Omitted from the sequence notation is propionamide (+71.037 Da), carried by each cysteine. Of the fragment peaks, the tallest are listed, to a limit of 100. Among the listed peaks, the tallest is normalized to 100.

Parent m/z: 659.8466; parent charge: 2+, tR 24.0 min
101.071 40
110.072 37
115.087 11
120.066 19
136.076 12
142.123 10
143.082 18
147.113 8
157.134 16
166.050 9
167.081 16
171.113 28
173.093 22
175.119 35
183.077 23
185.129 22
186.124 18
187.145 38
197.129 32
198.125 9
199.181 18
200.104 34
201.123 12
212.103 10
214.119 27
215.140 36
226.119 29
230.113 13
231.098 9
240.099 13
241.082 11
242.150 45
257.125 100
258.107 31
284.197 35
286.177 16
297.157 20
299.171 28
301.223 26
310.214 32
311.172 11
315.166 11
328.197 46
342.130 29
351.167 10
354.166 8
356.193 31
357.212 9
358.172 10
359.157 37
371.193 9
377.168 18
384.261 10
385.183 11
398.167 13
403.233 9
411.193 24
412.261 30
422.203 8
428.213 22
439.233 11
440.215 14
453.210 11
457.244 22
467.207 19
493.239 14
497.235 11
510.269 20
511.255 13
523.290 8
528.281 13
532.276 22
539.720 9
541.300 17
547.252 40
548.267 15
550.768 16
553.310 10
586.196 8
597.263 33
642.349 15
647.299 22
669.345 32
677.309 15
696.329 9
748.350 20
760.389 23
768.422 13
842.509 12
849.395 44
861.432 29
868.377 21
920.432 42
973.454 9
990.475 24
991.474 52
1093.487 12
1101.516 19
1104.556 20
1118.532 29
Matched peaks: 147.113 y1, 548.267 y5, 677.309 y6, 748.350 y7, 849.395 y8, 920.432 y9, 991.474 y10, 1104.556 y11, 215.140 b2, 201.123 y2-NH3, 973.454 y10-H2O, 197.129 b2-H2O, 310.214 b3-H2O, 187.145 a2
Sequence: LTLAATAENDTAK
Reliability: 99%
Alternatives: none close
Error: +0.8 ppm
Explained intensity: 18%
Bond coverage: 8 of 12

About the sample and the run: Proteins were proteolysed with trypsin. Mass spectrometer used: Q Exactive.